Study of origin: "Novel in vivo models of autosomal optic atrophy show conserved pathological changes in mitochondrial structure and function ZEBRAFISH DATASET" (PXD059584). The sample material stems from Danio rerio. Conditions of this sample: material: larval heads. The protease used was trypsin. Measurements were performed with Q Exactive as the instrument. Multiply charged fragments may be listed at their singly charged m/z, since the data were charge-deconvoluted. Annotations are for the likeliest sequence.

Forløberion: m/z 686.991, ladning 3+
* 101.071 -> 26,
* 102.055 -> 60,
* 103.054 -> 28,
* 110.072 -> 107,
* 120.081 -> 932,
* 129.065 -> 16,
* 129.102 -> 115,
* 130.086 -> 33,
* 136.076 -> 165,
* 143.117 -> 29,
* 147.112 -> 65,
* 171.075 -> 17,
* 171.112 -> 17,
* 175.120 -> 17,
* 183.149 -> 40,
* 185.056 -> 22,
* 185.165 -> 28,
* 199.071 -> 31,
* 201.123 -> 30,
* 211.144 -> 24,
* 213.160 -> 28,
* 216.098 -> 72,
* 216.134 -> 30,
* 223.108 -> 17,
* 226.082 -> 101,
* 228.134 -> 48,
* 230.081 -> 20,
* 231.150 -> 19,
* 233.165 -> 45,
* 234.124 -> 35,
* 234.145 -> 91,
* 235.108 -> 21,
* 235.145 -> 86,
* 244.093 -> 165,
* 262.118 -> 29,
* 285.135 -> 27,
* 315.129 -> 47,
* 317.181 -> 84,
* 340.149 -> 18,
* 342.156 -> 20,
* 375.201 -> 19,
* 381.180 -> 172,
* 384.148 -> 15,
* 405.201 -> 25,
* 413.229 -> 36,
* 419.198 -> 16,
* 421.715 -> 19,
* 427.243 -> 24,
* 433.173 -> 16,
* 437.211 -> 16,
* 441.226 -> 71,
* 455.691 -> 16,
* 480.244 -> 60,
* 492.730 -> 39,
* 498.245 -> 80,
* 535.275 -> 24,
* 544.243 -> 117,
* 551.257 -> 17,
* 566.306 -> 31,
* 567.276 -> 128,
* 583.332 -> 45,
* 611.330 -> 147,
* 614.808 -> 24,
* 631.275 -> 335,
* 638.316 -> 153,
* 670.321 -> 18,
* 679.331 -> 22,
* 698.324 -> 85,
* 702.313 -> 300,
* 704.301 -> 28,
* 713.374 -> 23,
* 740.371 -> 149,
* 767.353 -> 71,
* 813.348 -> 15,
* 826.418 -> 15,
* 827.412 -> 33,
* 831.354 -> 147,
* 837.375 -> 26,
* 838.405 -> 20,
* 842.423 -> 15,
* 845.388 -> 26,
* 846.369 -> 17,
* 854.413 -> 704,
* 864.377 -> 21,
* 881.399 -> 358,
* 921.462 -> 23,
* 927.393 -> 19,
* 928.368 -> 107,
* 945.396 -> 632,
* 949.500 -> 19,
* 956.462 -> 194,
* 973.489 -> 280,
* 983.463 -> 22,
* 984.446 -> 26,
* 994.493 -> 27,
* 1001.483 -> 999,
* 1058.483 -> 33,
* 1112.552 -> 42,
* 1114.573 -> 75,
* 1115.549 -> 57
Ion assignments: 147.112 (y1 +K) | 234.145 (y2 +S) | 381.180 (y3 +M[+15.9949]) | 544.243 (y4 +Y) | 631.275 (y5 +S) | 702.313 (y6 +A) | 831.354 (y7 +E) | 945.396 (y8 +N) | 1058.483 (y9 +I) | 441.226 (b4) | 498.245 (b5 +G) | 611.330 (b6 +I) | 740.371 (b7 +E) | 854.413 (b8 +N) | 1001.483 (b9 +F) | 1114.573 (b10 +I) | 614.808 (b11²⁺ +N) | 679.331 (b12²⁺ +E) | 130.086 (y1-NH3) | 216.134 (y2-H2O) | 317.181 (y3-CH4SO) | 480.244 (y4-CH4SO) | 567.276 (y5-CH4SO) | 638.316 (y6-CH4SO) | 767.353 (y7-CH4SO) | 813.348 (y7-H2O) | 881.399 (y8-CH4SO) | 927.393 (y8-H2O) | 928.368 (y8-NH3) | 419.198 (b8-NH3²⁺) | 492.730 (b9-NH3²⁺) | 670.321 (b12-H2O²⁺) | 129.102 (a2) | 413.229 (a4) | 583.332 (a6) | 826.418 (a8) | 973.489 (a9) | 143.117 (internal GI-CO) | 171.112 (internal GI) | 216.098 (internal EN-CO) | 226.082 (internal EN-H2O) | 228.134 (internal IN) | 234.124 (internal NF-CO) | 244.093 (internal EN) | 262.118 (internal NF) | 285.135 (internal FH) | 315.129 (internal NEA) | 342.156 (internal FHG) | 375.201 (internal NFI) | 437.211 (internal HGIE) | 102.055 (immonium E) | 110.072 (immonium H) | 120.081 (immonium F) | 136.076 (immonium Y)
Likeliest peptide: GVFHGIENFINEASYM[+15.9949]SK
Match confidence: 0.99
Matched intensity: 84% | Bonds covered: 14 of 17 | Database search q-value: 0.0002